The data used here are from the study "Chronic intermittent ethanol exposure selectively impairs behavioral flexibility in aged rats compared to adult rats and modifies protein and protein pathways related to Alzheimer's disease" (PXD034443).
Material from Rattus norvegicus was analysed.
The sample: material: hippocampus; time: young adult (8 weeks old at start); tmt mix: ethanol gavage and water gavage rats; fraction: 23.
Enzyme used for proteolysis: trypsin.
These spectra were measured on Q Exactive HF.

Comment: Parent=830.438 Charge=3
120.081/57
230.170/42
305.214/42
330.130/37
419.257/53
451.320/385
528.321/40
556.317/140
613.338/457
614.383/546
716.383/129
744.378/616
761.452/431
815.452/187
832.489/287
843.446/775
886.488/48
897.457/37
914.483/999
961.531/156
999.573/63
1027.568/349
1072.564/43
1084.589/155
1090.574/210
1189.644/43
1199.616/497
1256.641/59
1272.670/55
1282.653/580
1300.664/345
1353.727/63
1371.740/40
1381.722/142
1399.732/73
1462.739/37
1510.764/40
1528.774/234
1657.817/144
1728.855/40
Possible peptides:
1. [+304.2071]-NHGMVALGDTVEEAFYK[+304.2071] (prob. 0.99)
Theoretical neutral mass: 2488.2917 Da
Matched intensity: 98%
From protein: Beta-adducin (Add2, Q05764)
Measured neutral mass: 2488.292 Da
Peak identities:
  451.320 y1
  614.383 y2
  761.452 y3
  832.489 y4
  961.531 y5
  1090.574 y6
  1189.644 y7
  1462.739 y10
  419.257 b1
  556.317 b2
  613.338 b3
  744.378 b4
  843.446 b5
  914.483 b6
  1027.568 b7
  1084.589 b8
  1199.616 b9
  1300.664 b10
  1399.732 b11
  1528.774 b12
  1657.817 b13
  1728.855 b14
  1072.564 y6-H2O
  1272.670 y8-H2O
  897.457 b6-NH3
  1282.653 b10-H2O
  1381.722 b11-H2O
  1510.764 b12-H2O
  528.321 a2
  716.383 a4
  815.452 a5
  886.488 a6
  999.573 a7
  1371.740 a11
  330.130 internal EEA
  120.081 immonium F
  305.214 intact tag